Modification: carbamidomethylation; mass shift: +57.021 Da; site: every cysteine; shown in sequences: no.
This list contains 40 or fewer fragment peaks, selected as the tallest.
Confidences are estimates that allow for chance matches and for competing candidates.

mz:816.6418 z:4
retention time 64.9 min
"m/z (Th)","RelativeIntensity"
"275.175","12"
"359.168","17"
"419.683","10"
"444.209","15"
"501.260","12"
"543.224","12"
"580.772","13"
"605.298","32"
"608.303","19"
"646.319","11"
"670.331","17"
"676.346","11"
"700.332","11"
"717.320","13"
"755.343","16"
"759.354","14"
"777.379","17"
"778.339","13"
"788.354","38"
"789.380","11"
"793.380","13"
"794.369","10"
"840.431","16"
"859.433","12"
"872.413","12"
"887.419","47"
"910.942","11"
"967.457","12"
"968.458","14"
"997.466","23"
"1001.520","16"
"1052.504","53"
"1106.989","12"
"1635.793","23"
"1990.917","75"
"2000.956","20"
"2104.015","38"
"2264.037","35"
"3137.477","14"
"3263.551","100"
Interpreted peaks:
275.175 → y2 +QK
605.298 → y5 +QSD
1052.504 → y9
793.380 → y14^2
967.457 → y17^2 +NSF
1990.917 → y18 +G
2104.015 → y19 +L
2264.037 → y20 +C
755.343 → y20^3
717.320 → b7
359.168 → b7^2
788.354 → b8 +A
887.419 → b9 +V
444.209 → b9^2
580.772 → b11^2 +IC
859.433 → a9
3263.551 → p
Peptide: KPGDGFDAVICLGNSFAHLPDFKGDQSDQK [90%]
Modified residues: only the fixed ones; Molecular formula: C143H215N39O47S; Precursor error: +0.8 ppm; Intensity explained: 62%; Backbone bonds with an ion: 11 of 29; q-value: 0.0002; Stretches of unproven order: K1-D7, N14-F16, A17-D21, F22-D25, Q26-D28, Q29-K30

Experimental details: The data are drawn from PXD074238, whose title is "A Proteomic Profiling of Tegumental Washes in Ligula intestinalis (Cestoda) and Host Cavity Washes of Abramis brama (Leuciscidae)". Washes in PBS with protease inhibitors; SDS lysis, TCEP reduction, chloroacetamide alkylation, S-Trap trypsin digestion; nano-LC on Aurora C18 column, 70-min gradient; timsTOF Pro positive-mode DDA-PASEF. The sample: extract: PBS wash with protease inhibitors. Cleaved with trypsin. Data were collected on timsTOF Pro.